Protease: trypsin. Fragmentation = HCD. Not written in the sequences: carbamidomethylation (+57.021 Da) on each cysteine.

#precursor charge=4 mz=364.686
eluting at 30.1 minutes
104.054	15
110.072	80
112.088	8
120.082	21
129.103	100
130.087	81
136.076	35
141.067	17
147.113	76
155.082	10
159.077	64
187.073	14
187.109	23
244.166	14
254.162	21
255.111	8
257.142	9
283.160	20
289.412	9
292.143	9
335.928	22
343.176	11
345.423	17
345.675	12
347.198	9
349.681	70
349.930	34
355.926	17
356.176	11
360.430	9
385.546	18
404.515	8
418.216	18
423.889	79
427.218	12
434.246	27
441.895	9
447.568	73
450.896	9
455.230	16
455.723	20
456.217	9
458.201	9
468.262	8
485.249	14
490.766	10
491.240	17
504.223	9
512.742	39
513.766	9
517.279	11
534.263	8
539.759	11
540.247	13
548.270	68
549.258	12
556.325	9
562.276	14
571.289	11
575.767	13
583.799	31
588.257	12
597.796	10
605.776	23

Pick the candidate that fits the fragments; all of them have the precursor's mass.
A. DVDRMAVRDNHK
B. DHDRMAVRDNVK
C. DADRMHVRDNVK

C (DADRMHVRDNVK). A count of matched b and y ions gives 2 for A, 4 for B and 9 for C.

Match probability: 99%
Labelled peaks:
104.054 → immonium M
110.072 → immonium H
112.088 → immonium R-NH3
129.103 → y1-H2O
130.087 → y1-NH3
147.113 → y1
159.077 → a2
187.073 → b2
289.412 → y9++++
335.928 → y11++++
343.176 → int. ADR
360.430 → parent-NH3++++
385.546 → y9+++
423.889 → y10+++
434.246 → y7++
447.568 → y11+++
458.201 → b4
485.249 → int. VRDN
491.240 → b8++
605.776 → b10++